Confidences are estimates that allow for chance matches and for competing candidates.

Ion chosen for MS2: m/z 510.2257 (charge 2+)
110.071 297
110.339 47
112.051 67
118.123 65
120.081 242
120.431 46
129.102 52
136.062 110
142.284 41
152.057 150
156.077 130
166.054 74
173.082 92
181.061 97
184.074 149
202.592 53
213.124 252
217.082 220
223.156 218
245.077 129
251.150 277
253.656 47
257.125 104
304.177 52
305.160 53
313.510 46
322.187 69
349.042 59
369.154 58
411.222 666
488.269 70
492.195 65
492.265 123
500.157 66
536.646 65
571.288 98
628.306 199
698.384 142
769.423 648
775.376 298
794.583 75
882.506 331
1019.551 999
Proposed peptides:
1) DEFGSQVTH - 99%
Modified residues: none; Share of listed intensity explained: 24%; From protein: Astrotactin-2 (ASTN2, O75129); Residues: 312-320; Residues whose order the peaks leave open: D1-E2, S5-V7
Peak annotations: y1+ +H at 156.077 | y2+ +T at 257.125 | y5+ +SQV at 571.288 | y6+ +G at 628.306 | y7+ +F at 775.376 | b2+ +DE at 245.077 | a2+ at 217.082 | imm. H at 110.071 | imm. F at 120.081

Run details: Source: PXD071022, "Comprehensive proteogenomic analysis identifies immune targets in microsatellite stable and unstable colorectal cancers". Sample source (organism): Homo sapiens. The sample: material: primary tumor tissue (rectum); clinical group: rectum adenocarcinoma; extract: HLA class I peptides (W6/32 immunoprecipitation). Sample preparation did not include digestion with a protease. Spectrometer: Orbitrap Ascend.